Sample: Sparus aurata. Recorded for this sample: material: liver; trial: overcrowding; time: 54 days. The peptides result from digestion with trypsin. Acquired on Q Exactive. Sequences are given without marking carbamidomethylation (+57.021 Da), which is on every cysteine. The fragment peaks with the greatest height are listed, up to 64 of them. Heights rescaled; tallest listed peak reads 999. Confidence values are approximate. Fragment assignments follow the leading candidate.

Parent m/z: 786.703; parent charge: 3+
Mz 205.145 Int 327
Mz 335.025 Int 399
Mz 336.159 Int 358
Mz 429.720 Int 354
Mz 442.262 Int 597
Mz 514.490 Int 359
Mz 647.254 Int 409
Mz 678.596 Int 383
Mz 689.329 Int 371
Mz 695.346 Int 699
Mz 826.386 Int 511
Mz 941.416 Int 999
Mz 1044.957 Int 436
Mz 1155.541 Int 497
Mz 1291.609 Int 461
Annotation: 695.346 = y6 | 826.386 = y7 | 941.416 = y8 | 1155.541 = y10
Proposed sequence: QLSQEQLDNFTLDMNTAYAR 0.60
Measured neutral mass: 2357.087 Da